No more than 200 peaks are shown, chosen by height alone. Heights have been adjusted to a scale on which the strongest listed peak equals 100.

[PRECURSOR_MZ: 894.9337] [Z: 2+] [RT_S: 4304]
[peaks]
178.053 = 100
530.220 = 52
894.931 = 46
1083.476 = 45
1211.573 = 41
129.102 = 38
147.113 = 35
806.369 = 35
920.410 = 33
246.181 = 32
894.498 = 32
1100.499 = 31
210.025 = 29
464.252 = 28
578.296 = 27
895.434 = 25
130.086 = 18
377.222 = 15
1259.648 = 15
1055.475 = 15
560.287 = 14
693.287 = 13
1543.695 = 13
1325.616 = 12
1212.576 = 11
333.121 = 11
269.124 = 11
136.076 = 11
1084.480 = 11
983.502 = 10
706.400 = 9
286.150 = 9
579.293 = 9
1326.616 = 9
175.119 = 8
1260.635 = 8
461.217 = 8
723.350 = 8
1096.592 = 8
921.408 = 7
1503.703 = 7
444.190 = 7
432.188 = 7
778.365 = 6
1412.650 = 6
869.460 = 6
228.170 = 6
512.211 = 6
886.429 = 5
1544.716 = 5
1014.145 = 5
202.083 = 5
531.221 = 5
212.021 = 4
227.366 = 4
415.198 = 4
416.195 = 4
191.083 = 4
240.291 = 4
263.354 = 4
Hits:
* EREDYLNYKNSMVK - 0.99
Modified residues: none
Monoisotopic mass: 1787.8512 Da
Precursor mass error: +0.9 ppm
Matched intensity: 72%
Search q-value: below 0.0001
From protein: Uncharacterized protein (LtaPh_2809900, A0A640KKK0)
Location: 161-174
Species: Leishmania tarentolae
Order taken from the database: E1-R2
Assignments:
530.22  b4
894.93  precursor²⁺
1083.48  b8
1211.57  b9
129.10  y1-H2O
147.11  y1
806.37  b6
920.41  b7
246.18  y2
464.25  y4
578.30  y5
895.43  precursor²⁺+i
130.09  y1-NH3
377.22  y3
1259.65  y10
1055.48  a8
560.29  y5-H2O
693.29  b5
1543.70  b12
1325.62  b10
1212.58  b9+i
333.12  int(NSM)
269.12  b2-NH3
136.08  imm Y
1084.48  b8+i
983.50  y8
706.40  y6
286.15  b2
1326.62  b10+i
461.22  int(KNSM)
1096.59  y9
921.41  b7+i
1503.70  y12
1412.65  b11
869.46  y7
228.17  y2-H2O
512.21  b4-H2O
886.43  precursor-NH3²⁺
202.08  int(NS)
531.22  b4+i
415.20  b3

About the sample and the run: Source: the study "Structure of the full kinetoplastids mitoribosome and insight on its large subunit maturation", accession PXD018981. The study covers Leishmania tarentolae and Trypanosoma cruzi cruzi. The protease used was trypsin. Run on Q Exactive, fragmented with HCD.